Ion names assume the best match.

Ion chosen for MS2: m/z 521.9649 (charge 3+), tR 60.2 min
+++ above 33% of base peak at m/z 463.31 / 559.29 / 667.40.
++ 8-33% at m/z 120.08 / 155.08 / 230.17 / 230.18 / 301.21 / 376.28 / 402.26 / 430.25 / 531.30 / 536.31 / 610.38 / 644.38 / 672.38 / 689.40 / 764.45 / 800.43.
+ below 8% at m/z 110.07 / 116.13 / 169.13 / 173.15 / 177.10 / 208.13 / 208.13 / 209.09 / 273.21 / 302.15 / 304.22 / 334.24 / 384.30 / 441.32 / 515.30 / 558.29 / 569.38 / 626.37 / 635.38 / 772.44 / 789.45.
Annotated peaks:
- 376.28: y1+
- 463.31: y2+
- 610.38: y3+
- 667.40: y4+
- 764.45: y5+
- 301.21: b1+
- 430.25: b2+
- 559.29: b3+
- 672.38: b4+
- 800.43: b5+
- 273.21: a1+
- 402.26: a2+
- 531.30: a3+
- 644.38: a4+
- 772.44: a5+
- 155.08: internal PG
- 302.15: internal PGF
- 120.08: F immonium
- 230.17: cleaved tag
Top candidate: [TMT6plex]-AEELQPGFSK[TMT6plex] - 99%
Modified residues: a TMT 6/10/11-plex tag on the N-terminus and a TMT 6/10/11-plex tag on K10; Precursor mass error: +1.2 ppm; Matched intensity: 82%; Bonds covered: 9 of 9; Order not fixed by the main ion series: none

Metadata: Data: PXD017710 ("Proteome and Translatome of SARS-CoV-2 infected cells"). Species sampled: Homo sapiens. Experimental condition: run type: fraction series; material: cells; fraction: 4. The peptides result from digestion with trypsin. Recorded with HCD fragmentation (instrument: Q Exactive HF).